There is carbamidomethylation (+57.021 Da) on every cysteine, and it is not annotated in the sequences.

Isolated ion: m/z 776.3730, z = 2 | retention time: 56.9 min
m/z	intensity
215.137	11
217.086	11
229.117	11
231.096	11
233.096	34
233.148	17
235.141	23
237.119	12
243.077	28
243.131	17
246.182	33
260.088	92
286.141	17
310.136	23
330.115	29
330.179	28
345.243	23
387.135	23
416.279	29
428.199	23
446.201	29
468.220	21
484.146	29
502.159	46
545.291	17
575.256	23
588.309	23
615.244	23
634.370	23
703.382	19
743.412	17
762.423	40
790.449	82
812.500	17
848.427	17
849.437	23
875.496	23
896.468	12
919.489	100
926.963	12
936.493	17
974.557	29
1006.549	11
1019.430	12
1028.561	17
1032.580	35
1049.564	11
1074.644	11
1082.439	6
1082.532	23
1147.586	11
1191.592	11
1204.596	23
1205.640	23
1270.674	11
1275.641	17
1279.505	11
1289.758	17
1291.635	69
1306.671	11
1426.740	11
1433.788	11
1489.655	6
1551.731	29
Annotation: 233.096 a(2); 243.077 b(2)-H2O; 246.182 y(2); 330.115 b(3)-H2O; 345.243 y(3); 387.135 b(4)-H2O; 416.279 y(4); 502.159 b(5)-H2O; 615.244 b(6)-H2O; 790.449 y(8); 919.489 y(9); 1032.580 y(10); 1147.586 y(11); 1204.596 y(12); 1291.635 y(13); 1551.731 precursor
Candidates, best first:
1) EMSGDLESGMVAVVK (prob. 99%)
Modifications: none
Elemental formula: C64H110N16O24S2
Theoretical neutral mass: 1550.7320 Da
Mass error: -0.4 ppm
Matched intensity: 40%
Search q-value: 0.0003
Precursor neutral mass: 1550.731 Da

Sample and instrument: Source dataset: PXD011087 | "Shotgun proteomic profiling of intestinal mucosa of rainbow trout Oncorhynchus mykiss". This sample is of Oncorhynchus mykiss origin. Sample details: material: posterior intestinal mucosa; treatment: Yersinia ruckeri biotype 2 (A7959-11) bath exposure; time: 3 days post exposure; extract: FASP tryptic digest. Enzyme used for proteolysis: trypsin. MS instrument: TripleTOF 5600.